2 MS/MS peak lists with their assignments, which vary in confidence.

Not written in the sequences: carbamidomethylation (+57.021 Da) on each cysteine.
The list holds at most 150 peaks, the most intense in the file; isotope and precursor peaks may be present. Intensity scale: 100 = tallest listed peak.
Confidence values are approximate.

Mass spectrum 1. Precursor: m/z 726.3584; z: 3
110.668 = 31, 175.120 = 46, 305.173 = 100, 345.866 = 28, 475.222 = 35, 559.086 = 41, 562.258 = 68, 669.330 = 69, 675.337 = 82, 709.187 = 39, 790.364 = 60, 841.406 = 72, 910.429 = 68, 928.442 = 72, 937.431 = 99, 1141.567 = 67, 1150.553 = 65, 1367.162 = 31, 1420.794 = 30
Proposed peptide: [Delta:H(2)C(2)]-RGTGGVDTASVGGVFDISNADR
Probability correct: 75%
Identified fragments:
175.120: y1
475.222: y4
562.258: y5
669.330: b7
675.337: y6
790.364: y7
841.406: b9
910.429: b10-H2O
928.442: b10
937.431: y8
1141.567: b13
1150.553: y11

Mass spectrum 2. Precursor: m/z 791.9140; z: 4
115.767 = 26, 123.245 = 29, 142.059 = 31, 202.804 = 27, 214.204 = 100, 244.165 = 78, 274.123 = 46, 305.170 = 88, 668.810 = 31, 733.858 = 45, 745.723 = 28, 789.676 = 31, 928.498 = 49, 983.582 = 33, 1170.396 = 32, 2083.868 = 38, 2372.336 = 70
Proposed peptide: LCISEVVHQATLDVDEAGATAAAATGVGIVPK selected as M+1
Probability correct: 60%
Identified fragments:
244.165: y2
274.123: b2
733.858: b13++
983.582: y11

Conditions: The study's record names Gasterosteus aculeatus and Schistocephalus solidus. The study characterises excretory–secretory proteins likely involved in the interaction between the tapeworm Schistocephalus solidus and its intermediate host, the three-spined stickleback. Combined washes of the body cavity of infected fish and of the parasite surface (samples 5–8) were compared with body cavity washes of uninfected fish (samples 1–4) by nLC–MS/MS. Sample details: setting: wild-caught, freshwater lake. The proteins had been digested by trypsin. Acquisition instrument: Q Exactive HF-X.